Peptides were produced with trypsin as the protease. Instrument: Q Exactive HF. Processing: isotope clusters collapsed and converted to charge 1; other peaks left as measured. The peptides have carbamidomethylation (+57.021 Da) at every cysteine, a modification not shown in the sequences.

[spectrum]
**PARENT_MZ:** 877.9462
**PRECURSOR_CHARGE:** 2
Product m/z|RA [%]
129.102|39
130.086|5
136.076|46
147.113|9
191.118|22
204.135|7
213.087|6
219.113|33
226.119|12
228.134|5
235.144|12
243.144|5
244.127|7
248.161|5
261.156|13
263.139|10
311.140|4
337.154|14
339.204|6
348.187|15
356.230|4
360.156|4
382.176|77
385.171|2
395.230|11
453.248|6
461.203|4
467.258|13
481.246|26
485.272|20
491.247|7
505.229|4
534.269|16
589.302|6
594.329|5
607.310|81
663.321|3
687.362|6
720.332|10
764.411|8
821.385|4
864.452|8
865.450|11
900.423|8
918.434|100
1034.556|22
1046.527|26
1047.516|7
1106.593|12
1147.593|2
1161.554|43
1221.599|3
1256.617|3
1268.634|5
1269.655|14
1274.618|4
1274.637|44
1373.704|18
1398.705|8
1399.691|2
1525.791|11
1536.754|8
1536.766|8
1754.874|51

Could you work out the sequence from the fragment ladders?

For precursor m/z 877.9462 and charge 2+: neutral mass 1753.878 Da.

y ions: C-terminus first, starting mass water plus a proton (19.018):
y1 147.113: +128.095 = K
y2 204.135: +57.022 = G
y3 261.156: +57.021 = G
y4 348.187: +87.031 = S
y5 534.269: +186.082 = W
y? 720.332: +186.063 = a mass that would fit W, or A + D, or E + G
y? 821.385: +101.053 = T
y? 918.434: +97.049 = P
y? 1046.527: +128.093 = K
y? 1161.554: +115.027 = D
y? 1274.637: +113.083 = L/I
y? 1373.704: +99.067 = V
y? 1536.766: +163.062 = Y
MH+ exceeds the last y ion by 218.12, corresponding to a mass that would fit A + F

With a proton (1.007) as the starting point, the b ladder from the N-terminus reads:
b2 219.113: +218.106 = a mass that would fit A + F
b3 382.176: +163.063 = Y
b4 481.246: +99.070 = V
b5 594.329: +113.083 = L/I

Partial sequence: [218.106 Da]YVLDKPT[186.063 Da]WSGGK. L = Leu or Ile.

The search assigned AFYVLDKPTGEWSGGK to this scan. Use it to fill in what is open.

218.106 Da is AF, whose residues add up to 218.106.
186.063 Da is GE, whose residues add up to 186.064.
Its calculated mass is 1753.868 Da, and the precursor gives 1753.878.

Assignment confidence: probable, 90%
Assignments: y1 at 147.11, y2 at 204.14, y3 at 261.16, y4 at 348.19, y5 at 534.27, y7 at 720.33, y8 at 821.39, y9 at 918.43, y10 at 1046.53, y11 at 1161.55, y12 at 1274.64, y13 at 1373.70, y13²⁺ at 687.36, y14 at 1536.77, b2 at 219.11, b3 at 382.18, b4 at 481.25, b5 at 594.33, y1-H2O at 129.10, y1-NH3 at 130.09, y3-H2O at 243.14, y3-NH3 at 244.13, y9-H2O at 900.42, y12-H2O at 1256.62, a2 at 191.12, a4 at 453.25, p at 1754.87, internal-YV-CO at 235.14, internal-YV at 263.14, internal-FY at 311.14, internal-PTGE at 385.17, internal-YVLD at 491.25, imm Y at 136.08